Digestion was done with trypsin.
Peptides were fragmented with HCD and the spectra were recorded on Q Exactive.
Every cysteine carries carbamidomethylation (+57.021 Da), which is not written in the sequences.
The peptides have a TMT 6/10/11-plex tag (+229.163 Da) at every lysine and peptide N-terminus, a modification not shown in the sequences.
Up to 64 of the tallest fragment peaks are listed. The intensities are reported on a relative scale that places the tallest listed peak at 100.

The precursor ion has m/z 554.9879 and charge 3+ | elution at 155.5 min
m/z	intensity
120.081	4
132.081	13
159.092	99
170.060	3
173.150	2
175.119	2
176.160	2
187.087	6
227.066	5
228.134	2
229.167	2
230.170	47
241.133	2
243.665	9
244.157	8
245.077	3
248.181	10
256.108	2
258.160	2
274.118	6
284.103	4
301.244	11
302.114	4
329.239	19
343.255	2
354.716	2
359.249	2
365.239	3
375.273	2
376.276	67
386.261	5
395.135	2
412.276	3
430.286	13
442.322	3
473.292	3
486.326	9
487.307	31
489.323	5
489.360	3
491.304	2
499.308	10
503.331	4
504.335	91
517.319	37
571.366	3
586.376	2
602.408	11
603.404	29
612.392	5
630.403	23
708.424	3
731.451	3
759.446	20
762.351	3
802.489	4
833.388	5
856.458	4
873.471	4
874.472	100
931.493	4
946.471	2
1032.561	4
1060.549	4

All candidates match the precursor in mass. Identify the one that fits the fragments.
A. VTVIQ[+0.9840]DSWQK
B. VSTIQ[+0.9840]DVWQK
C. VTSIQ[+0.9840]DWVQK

Answer: C (VTSIQ[+0.9840]DWVQK).

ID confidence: secure
Annotated peaks: W immonium = 159.092, int(VQ) = 228.134, cleaved tag = 230.170, y2-NH3++ = 244.157, int(Q[+0.9840]D) = 245.077, int(DW-CO) = 274.118, a1 = 301.244, int(DW) = 302.114, b1 = 329.239, y1-NH3 = 359.249, y1 = 376.276, b2-H2O = 412.276, b2 = 430.286, y2-H2O = 486.326, y2-NH3 = 487.307, a3 = 489.323, b3-H2O = 499.308, y2 = 504.335, b3 = 517.319, y3-NH3 = 586.376, a4 = 602.408, y3 = 603.404, b4-H2O = 612.392, b4 = 630.403, a5 = 731.451, b5 = 759.446, b6-H2O = 856.458, b6 = 874.472, a7 = 1032.561, b7 = 1060.549